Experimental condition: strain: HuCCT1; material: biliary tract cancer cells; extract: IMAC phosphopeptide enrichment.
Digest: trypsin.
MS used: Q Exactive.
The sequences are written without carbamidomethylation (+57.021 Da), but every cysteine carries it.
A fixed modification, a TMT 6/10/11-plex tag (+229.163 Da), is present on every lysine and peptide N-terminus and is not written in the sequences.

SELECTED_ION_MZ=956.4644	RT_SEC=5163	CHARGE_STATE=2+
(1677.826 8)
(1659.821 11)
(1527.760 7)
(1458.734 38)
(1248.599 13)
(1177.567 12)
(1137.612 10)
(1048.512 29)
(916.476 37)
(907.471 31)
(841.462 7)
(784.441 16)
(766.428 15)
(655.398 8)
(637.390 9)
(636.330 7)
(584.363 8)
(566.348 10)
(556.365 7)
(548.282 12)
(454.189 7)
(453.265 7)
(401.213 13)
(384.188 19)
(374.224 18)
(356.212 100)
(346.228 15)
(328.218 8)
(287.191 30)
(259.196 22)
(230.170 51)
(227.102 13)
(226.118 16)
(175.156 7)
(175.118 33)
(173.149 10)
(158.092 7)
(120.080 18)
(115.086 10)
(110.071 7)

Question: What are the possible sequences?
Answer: GS(+79.97)PLAEGPQAFFPER (near certain)

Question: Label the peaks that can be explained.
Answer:
  120.080 imm F
  158.092 y1-NH3+
  175.118 y1+
  226.118 internal-PQ
  227.102 internal-PE
  230.170 cleaved tag
  259.196 a1+
  287.191 b1+
  356.212 b2-H3PO4+
  384.188 y3-NH3+
  401.213 y3+
  453.265 b3-H3PO4+
  454.189 b2+
  548.282 y4+
  566.348 b4-H3PO4+
  637.390 b5-H3PO4+
  766.428 b6-H3PO4+
  907.471 precursor-H3PO4++
  1048.512 y9+
  1177.567 y10+
  1248.599 y11+
  1458.734 y13+
  1527.760 y14-H3PO4+

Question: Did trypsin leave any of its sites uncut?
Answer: Missed cleavages: none.